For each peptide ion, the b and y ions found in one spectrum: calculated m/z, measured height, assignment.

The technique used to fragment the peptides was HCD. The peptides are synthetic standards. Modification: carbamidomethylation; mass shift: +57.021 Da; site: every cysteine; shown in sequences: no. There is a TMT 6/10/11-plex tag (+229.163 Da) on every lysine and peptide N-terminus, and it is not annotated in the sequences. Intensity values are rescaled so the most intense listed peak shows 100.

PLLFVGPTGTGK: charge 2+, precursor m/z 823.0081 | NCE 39
1318.793(1%) "y11"
1269.740(1%) "b11"
1205.709(3%) "y10"
1092.625(10%) "y9"
1054.650(1%) "b8"
945.557(15%) "y8"
856.549(9%) "b6"
846.488(47%) "y7"
799.528(16%) "b5"
789.467(25%) "y6"
700.460(57%) "b4"
692.414(6%) "y5"
591.366(20%) "y4"
553.391(93%) "b3"
534.345(10%) "y3"
440.307(100%) "b2"
433.297(25%) "y2"
376.276(31%) "y1"
327.223(7%) "b1"

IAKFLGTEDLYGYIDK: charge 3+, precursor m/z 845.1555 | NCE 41
1502.758(3%) "y11"
1433.840(11%) "b9"
1100.619(10%) "y7"
1088.723(3%) "b6"
1031.702(5%) "b5"
987.535(15%) "y6"
918.618(5%) "b4"
884.008(8%) "b12 2+"
855.498(3%) "b11 2+"
824.472(26%) "y5"
773.966(13%) "b10 2+"
771.549(8%) "b3"
767.450(8%) "y4"
717.424(100%) "b9 2+"
659.910(11%) "b8 2+"
604.387(18%) "y3"
595.389(6%) "b7 2+"
544.865(8%) "b6 2+"
516.354(9%) "b5 2+"
491.303(23%) "y2"
459.812(13%) "b4 2+"
414.291(8%) "b2"
386.278(5%) "b3 2+"
376.276(43%) "y1"
343.254(23%) "b1"

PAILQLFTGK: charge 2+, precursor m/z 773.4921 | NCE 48
1035.640(2%) "y7"
922.556(2%) "y6"
865.571(4%) "b6"
794.497(5%) "y5"
752.487(17%) "b5"
681.413(11%) "y4"
624.428(22%) "b4"
534.345(16%) "y3"
511.344(53%) "b3"
433.297(19%) "y2"
398.260(100%) "b2"
376.276(13%) "y1"
327.223(6%) "b1"

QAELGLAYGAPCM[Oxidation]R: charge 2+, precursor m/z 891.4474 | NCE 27
1424.666(12%) "y13"
1353.629(8%) "y12"
1224.586(13%) "y11"
1203.657(44%) "b10"
1132.620(12%) "b9"
1111.502(19%) "y10"
1075.599(19%) "b8"
1054.481(7%) "y9"
941.397(20%) "y8"
912.535(51%) "b7"
870.360(23%) "y7"
841.498(48%) "b6"
728.414(26%) "b5"
707.296(25%) "y6"
671.393(57%) "b4"
650.275(7%) "y5"
579.238(38%) "y4"
558.308(89%) "b3"
482.185(2%) "y3"
429.266(47%) "b2"
358.229(100%) "b1"
322.154(5%) "y2"
175.119(25%) "y1"

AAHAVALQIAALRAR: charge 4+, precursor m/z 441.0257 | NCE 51
770.500(1%) "y7"
657.415(3%) "y6"
586.378(2%) "y5"
580.340(4%) "b4"
509.303(16%) "b3"
449.783(1%) "y8 2+"
385.753(2%) "y7 2+"
375.727(3%) "b6 2+"
372.244(100%) "b2"
340.208(3%) "b5 2+"
329.211(2%) "y6 2+"
301.207(52%) "b1"
290.674(12%) "b4 2+"
255.155(37%) "b3 2+"
246.156(5%) "y2"
175.119(12%) "y1"

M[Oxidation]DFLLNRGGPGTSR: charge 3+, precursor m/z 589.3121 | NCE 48
752.385(5%) "b4"
695.365(4%) "y13 2+"
639.301(9%) "b3"
637.852(14%) "y12 2+"
631.316(52%) "y7"
574.294(20%) "y6"
568.310(6%) "b7 2+"
564.318(3%) "y11 2+"
517.273(26%) "y5"
507.776(4%) "y10 2+"
492.233(20%) "b2"
451.234(3%) "y9 2+"
420.220(15%) "y4"
394.212(5%) "y8 2+"
377.206(7%) "b1"
363.199(7%) "y3"
262.151(22%) "y2"
259.140(9%) "y5 2+"
175.119(100%) "y1"